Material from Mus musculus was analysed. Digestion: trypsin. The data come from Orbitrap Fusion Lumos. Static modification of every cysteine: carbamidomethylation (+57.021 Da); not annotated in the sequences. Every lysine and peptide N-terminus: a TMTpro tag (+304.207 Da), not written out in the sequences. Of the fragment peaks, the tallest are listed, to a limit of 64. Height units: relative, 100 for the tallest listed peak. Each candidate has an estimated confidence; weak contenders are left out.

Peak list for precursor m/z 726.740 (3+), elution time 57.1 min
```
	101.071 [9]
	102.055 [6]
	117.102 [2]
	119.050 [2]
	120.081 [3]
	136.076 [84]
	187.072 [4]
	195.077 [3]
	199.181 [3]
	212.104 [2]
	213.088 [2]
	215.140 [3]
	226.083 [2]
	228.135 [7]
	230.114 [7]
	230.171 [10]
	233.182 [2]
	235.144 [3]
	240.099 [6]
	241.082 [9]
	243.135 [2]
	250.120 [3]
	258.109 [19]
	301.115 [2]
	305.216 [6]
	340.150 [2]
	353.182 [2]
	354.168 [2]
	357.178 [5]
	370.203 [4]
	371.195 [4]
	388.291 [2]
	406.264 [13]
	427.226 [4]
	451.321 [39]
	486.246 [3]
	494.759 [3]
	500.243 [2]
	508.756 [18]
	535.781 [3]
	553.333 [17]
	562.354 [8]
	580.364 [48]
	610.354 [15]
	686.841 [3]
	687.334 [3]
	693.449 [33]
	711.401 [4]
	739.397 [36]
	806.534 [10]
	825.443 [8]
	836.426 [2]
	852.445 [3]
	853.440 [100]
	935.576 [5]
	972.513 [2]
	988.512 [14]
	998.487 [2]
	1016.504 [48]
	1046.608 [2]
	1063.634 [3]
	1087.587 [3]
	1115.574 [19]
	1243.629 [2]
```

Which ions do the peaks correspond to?
y1 +K: 451.321
y2 +E: 580.364
y3 +L: 693.449
y4 +L: 806.534
y5 +E: 935.576
y6 +Q: 1063.634
b1 +T: 406.264
b2 +F: 553.333
b3 +G: 610.354
b4 +E: 739.397
b5 +N: 853.440
b6 +Y: 1016.504
b7 +V: 1115.574
b8 +Q: 1243.629
y2-H2O: 562.354
y6-NH3: 1046.608
y9-H2O(2+): 711.401
b6-H2O: 998.487
a5: 825.443
a6: 988.512
internal GE: 187.072
internal EL-CO: 215.140
internal VQ: 228.135
internal QE-CO: 230.114
internal QE-H2O: 240.099
internal EL: 243.135
internal QE: 258.109
internal GEN: 301.115
internal QEL-H2O: 353.182
internal VQE: 357.178
internal QEL: 371.195
imm(Q): 101.071
imm(E): 102.055
imm(F): 120.081
imm(Y): 136.076
whole tag: 305.216

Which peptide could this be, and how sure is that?
TFGENYVQELLEK
P(correct): 99%
Alternatives: none close

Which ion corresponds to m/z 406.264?
The m/z 406.264 peak is b1, meaning the first residue (T), charge 1+.

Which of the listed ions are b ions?
b1, b2, b3, b4, b5, b6, b7 and b8.

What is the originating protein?
Pyridoxal phosphate homeostasis protein (Plpbp, Q9Z2Y8), residues 64 to 76.

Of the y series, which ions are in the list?
y1, y2, y3, y4, y5 and y6.